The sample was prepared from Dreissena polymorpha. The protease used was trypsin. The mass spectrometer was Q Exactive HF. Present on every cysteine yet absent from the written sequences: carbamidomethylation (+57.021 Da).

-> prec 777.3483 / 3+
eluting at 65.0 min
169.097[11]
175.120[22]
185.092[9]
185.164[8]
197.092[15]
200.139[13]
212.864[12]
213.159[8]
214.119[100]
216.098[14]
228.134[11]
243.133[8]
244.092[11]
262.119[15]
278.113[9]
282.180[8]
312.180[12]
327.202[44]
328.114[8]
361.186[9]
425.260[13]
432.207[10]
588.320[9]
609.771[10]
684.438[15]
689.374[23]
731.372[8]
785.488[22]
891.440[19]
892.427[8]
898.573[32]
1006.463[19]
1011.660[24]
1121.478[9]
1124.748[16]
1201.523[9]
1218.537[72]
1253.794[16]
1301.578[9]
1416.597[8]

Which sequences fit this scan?
#1 VNIVFNYDM[+15.9949]PDDSDTYLHR (0.99)

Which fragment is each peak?
175.120: y1+ +R
312.180: y2+ +H
425.260: y3+ +L
588.320: y4+ +Y
689.374: y5+ +T
891.440: y7+ +SD
1006.463: y8+ +D
1121.478: y9+ +D
1218.537: y10+ +P
609.771: y10++
214.119: b2+ +VN
327.202: b3+ +I
1201.523: y10-NH3+
1301.578: y11-CH4SO+
1416.597: y12-CH4SO+
197.092: b2-NH3+
185.164: internal-IV-CO
200.139: internal-NI-CO
213.159: internal-IV
228.134: internal-NI
262.119: internal-FN
278.113: internal-NY
328.114: internal-PDD
361.186: internal-VFN

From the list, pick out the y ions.
y1, y2, y3, y4, y5, y7, y8, y9 and y10.

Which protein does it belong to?
RNA helicase (DPMN_152144, A0A9D4J747), residues 403 to 421.

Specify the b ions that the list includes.
b2 and b3.

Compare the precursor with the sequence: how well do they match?
The calculated m/z comes out at 777.3513, for an error of -3.9 ppm.